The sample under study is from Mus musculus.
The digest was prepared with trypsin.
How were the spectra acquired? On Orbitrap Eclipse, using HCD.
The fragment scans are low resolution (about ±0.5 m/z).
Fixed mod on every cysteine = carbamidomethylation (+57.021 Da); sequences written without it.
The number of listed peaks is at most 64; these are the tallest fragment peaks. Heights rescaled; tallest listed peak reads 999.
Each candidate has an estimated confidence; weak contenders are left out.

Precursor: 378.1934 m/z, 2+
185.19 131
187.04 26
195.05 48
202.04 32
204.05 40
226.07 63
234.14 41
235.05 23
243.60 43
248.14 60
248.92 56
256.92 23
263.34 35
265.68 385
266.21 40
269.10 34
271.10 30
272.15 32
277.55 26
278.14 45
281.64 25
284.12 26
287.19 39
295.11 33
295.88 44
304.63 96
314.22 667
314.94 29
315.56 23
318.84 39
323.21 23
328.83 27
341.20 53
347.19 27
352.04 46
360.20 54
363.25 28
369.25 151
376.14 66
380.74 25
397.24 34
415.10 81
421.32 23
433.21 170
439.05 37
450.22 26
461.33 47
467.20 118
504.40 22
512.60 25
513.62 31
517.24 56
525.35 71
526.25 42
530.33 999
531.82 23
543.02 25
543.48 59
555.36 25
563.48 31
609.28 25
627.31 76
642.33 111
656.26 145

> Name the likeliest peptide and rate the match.
AGPPGGGSR [98%]

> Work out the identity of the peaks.
376.14 is y4 | 433.21 is y5 | 530.33 is y6 | 265.68 is y6^2 | 627.31 is y7 | 314.22 is y7^2 | 226.07 is b3 | 323.21 is b4 | 415.10 is y5-18 | 609.28 is y7-18 | 369.25 is prec-18^2

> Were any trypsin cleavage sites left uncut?
None present.

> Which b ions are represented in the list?
b3 and b4.

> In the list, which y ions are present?
y4, y5, y6 and y7.